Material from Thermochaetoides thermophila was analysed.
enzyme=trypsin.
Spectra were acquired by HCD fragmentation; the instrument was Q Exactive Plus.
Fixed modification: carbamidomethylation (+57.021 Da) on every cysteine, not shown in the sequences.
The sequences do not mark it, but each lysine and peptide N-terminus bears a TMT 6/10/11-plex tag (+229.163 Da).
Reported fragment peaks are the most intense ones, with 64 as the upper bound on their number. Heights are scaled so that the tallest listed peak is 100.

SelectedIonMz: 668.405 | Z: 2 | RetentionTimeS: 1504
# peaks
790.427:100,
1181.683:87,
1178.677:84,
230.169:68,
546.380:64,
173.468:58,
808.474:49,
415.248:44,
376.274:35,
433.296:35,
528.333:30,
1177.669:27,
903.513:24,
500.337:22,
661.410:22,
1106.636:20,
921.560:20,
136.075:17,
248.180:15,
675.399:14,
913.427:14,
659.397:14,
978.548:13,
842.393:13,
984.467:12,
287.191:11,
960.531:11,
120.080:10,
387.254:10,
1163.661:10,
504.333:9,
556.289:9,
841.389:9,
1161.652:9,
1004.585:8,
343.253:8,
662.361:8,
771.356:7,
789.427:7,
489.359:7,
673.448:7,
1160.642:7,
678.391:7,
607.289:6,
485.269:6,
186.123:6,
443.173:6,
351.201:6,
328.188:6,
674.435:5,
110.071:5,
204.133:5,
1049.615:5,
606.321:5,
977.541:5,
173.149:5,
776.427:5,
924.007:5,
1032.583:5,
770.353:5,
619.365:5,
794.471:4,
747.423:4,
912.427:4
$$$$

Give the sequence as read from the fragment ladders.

With m/z 668.405 and charge 2+, the precursor has a neutral mass of 1334.795 Da.

y ladder as read from the C-terminus, with water plus a proton (19.018) as the base:
y1 376.274: +357.256 = K(+229.16)
y2 433.296: +57.022 = G
y3 546.380: +113.084 = L/I
y4 661.410: +115.030 = D
y5 808.474: +147.064 = F
y6 921.560: +113.086 = L/I
y7 1049.615: +128.055 = Q
Last y -> MH+ (whole peptide): 286.19 = G with the terminal +229.16

The b series goes from the N-terminus, and its starting value is a proton (1.007):
b1 287.191: +286.184 = G with the terminal +229.16
b2 415.248: +128.057 = Q
b3 528.333: +113.085 = L/I
b4 675.399: +147.066 = F
b5 790.427: +115.028 = D
b6 903.513: +113.086 = L/I
b7 960.531: +57.018 = G
Remaining mass between the last b ion and MH+ - H2O: 357.26 = K(+229.16)

The spectrum is assigned to GQIFDIGK, calculated mass 1334.796 Da. The masses do not tell L from I, so that choice is not read from the ladders.

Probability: 0.99
Labelled peaks:
- immonium F, 120.080
- cleaved tag, 230.169
- b1, 287.191
- y1, 376.274
- a2, 387.254
- b2, 415.248
- y2, 433.296
- a3, 500.337
- b3, 528.333
- y3, 546.380
- prec-H2O++, 659.397
- y4, 661.410
- b4, 675.399
- b5, 790.427
- y5, 808.474
- b6, 903.513
- y6, 921.560
- b7, 960.531
- y7-NH3, 1032.583
- y7, 1049.615